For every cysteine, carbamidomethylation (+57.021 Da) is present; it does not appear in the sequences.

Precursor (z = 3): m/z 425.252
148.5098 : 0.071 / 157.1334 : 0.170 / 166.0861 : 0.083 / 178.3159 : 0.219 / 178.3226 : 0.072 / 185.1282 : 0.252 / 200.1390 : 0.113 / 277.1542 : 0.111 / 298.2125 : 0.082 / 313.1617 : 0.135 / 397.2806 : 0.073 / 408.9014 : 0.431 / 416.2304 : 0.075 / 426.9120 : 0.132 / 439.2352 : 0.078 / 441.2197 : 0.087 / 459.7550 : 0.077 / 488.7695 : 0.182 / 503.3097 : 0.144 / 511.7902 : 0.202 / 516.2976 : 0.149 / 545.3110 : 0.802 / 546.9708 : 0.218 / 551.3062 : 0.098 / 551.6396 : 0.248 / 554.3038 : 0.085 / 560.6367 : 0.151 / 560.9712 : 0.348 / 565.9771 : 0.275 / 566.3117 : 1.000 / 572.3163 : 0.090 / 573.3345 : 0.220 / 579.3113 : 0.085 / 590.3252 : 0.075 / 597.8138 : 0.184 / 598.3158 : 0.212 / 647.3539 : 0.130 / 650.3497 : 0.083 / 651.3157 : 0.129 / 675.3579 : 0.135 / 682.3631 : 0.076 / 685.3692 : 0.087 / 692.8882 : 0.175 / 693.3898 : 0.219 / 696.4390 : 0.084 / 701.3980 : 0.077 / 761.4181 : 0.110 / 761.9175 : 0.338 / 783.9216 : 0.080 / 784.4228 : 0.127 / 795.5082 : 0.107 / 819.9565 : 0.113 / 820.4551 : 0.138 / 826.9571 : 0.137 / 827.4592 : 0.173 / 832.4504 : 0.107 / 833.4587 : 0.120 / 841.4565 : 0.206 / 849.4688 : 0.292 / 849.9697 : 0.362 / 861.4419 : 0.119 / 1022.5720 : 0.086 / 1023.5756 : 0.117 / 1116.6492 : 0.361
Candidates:
* ALLVNPAVSPHR, 0.99
Mods: none
Chemical formula: C57H96N18O15
Theoretical neutral mass: 1272.7303 Da
Measured neutral mass: 1272.734 Da
Peak assignments: a2 at 157.1334 | b2 at 185.1282 | b3 at 298.2125 | b4 at 397.2806 | y8^2 at 439.2352 | y9^2 at 488.7695 | y10^2 at 545.3110 | z5 at 579.3113 | z6 at 650.3497 | c7 at 696.4390 | c8 at 795.5082 | z8 at 861.4419 | c11 at 1116.6492

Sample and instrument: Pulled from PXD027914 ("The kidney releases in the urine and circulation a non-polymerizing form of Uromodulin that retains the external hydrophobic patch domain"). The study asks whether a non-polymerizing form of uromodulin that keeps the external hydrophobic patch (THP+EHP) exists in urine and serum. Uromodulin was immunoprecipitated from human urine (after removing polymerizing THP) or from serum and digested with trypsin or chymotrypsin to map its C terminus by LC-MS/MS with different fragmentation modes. The sample: organism: Homo sapiens; method: Orbitrap Fusion Lumos, trypsin digest, EThcD. The digestion used trypsin. The fragmentation method was EThcD.